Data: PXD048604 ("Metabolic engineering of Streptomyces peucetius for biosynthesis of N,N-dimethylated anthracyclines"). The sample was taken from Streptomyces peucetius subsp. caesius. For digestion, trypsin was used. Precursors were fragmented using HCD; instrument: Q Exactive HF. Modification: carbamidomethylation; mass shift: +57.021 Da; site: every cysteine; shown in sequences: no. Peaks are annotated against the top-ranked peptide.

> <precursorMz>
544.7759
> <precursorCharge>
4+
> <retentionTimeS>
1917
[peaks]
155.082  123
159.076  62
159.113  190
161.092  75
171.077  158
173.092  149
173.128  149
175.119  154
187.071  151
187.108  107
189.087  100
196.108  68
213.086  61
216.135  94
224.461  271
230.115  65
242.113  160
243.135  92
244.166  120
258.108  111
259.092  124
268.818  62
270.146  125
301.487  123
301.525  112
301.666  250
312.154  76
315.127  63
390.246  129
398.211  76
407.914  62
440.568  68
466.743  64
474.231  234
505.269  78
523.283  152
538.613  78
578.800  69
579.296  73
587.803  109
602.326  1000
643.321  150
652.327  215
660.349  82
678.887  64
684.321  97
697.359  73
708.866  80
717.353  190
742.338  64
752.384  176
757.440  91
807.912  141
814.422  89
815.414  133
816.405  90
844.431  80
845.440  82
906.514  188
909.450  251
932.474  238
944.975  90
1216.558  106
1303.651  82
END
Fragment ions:
mz,ion
155.082,int(TA-H2O)
159.076,int(GE-CO)
159.113,a2
161.092,int(ST-CO)
171.077,int(ST-H2O)
173.092,int(TA)
187.071,int(GE)
187.108,b2
189.087,int(ST)
213.086,int(DP)
216.135,y2-H2O
230.115,int(TAG)
243.135,int(LE)
258.108,int(EQ)
259.092,int(EE)
270.146,b3-H2O
301.666,y5++
315.127,int(GEQ)
390.246,y3
398.211,b5-H2O
466.743,y8++
505.269,y4
523.283,y9++
578.800,y10-H2O++
579.296,y10-NH3++
587.803,y10++
602.326,y5
643.321,y11-H2O++
652.327,y11++
708.866,y12++
717.353,y6
742.338,b8-H2O
752.384,y13++
807.912,y14-NH3++
816.405,y14++
845.440,y7
909.450,y16++
932.474,y8
944.975,y17++
1303.651,y11
First choice: VSTAGEQSLEELSKDPDRSK
Reliability: secure
Formula: C89H150N26O37 | Share of listed intensity explained: 68% | Cleavages seen: 15 of 19 | Measured neutral mass: 2175.074 Da